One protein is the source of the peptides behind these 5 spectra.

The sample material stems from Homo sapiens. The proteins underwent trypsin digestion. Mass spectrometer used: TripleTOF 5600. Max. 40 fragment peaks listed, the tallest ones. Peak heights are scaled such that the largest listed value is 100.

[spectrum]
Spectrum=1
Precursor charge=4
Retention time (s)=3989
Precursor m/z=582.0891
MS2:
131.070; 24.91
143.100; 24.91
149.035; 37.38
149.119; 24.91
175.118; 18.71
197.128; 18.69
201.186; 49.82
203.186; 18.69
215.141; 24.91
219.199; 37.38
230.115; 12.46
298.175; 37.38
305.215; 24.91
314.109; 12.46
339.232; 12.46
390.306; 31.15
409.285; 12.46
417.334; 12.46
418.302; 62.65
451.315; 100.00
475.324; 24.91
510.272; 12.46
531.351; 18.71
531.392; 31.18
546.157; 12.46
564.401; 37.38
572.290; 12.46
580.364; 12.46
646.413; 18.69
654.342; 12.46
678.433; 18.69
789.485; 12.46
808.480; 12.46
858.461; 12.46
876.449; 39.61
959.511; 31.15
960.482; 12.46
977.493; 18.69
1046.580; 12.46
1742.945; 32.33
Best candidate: [iTRAQ8plex]-ILDDDTIITTLENLK[iTRAQ8plex]
Probability correct: 0.99
Also possible: none
Explained peaks:
451.315  y1
418.302  b1
876.449  b5
564.401  y2
390.306  a1
959.511  b6-H2O
646.413  b3
678.433  y3
977.493  b6
789.485  y4-H2O
858.461  b5-H2O

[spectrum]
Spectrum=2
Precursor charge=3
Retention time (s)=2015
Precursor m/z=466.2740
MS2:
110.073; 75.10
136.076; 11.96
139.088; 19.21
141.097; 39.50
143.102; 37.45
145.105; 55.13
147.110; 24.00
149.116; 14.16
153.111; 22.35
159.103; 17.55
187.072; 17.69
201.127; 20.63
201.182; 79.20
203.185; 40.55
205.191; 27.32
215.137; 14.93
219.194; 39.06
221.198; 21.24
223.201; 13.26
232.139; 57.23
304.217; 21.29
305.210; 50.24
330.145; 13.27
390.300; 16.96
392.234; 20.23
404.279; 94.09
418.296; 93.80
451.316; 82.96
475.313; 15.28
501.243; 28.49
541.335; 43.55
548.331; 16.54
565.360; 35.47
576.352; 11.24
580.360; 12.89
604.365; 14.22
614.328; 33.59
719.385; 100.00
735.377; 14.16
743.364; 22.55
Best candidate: [iTRAQ8plex]-LGEDLNK[iTRAQ8plex]
Probability correct: 0.90
Also possible: none
Explained peaks:
719.385  b4
418.296  b1
451.316  y1
305.210  intact tag
565.360  y2
390.300  a1
548.331  y2-NH3
475.313  b2

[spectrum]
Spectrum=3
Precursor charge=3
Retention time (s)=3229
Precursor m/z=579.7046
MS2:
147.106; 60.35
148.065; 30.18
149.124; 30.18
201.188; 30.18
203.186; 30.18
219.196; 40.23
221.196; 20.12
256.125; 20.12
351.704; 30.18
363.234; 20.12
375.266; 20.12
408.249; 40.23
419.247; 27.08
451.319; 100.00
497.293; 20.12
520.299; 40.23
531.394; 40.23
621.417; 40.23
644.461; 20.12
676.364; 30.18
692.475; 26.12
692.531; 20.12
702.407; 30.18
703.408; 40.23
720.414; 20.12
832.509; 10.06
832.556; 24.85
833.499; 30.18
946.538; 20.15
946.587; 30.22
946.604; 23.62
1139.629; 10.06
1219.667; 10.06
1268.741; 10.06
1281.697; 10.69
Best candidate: [iTRAQ8plex]-NTISLLVAGLK[iTRAQ8plex]
Probability correct: 0.99
Also possible: none
Explained peaks:
451.319  y1
520.299  b2
621.417  y3
946.587  b6
702.407  b4-H2O
833.499  b5
419.247  b1
692.475  y4
720.414  b4

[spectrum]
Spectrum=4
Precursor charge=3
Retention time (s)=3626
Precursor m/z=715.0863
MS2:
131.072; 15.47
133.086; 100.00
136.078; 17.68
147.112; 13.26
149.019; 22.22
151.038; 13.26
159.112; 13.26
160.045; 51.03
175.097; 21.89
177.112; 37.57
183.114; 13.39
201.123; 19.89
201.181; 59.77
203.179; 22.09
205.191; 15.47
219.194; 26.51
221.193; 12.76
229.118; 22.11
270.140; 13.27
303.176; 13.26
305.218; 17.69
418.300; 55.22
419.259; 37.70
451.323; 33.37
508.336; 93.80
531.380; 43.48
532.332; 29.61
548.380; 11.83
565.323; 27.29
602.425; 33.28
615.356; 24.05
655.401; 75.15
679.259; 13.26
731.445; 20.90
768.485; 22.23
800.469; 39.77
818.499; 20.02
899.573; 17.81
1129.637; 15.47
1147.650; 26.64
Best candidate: [iTRAQ8plex]-LLAESVTEVEIFGK[iTRAQ8plex]
Probability correct: 0.99
Also possible: none
Explained peaks:
508.336  y2
655.401  y3
418.300  b1
531.380  b2
800.469  b5-H2O
451.323  y1
602.425  b3
1147.650  b8
768.485  y4
818.499  b5
1129.637  b8-H2O

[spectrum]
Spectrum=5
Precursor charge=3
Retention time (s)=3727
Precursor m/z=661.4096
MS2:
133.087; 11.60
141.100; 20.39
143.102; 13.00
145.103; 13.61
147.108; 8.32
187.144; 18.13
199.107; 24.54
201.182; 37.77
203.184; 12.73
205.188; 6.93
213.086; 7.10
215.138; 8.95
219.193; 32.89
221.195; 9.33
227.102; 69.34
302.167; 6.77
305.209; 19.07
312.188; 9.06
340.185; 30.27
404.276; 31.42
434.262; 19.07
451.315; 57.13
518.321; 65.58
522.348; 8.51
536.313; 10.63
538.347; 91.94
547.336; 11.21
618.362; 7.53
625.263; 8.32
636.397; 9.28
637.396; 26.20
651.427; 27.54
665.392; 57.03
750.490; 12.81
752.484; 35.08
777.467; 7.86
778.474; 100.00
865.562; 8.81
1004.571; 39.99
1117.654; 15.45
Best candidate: [iTRAQ8plex]-VNFLPEIITLSK[iTRAQ8plex]
Probability correct: 0.99
Also possible: none
Explained peaks:
778.474  b4
538.347  y2
227.102  internal PE
518.321  b2
451.315  y1
665.392  b3
1004.571  b6
752.484  y4
404.276  b1
340.185  internal LPE
651.427  y3
637.396  a3
199.107  internal PE-CO
305.209  intact tag
187.144  internal IT-CO
1117.654  b7
215.138  internal IT
865.562  y5

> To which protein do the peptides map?
Cytoplasmic dynein 1 heavy chain 1 (DYNC1H1, Q14204).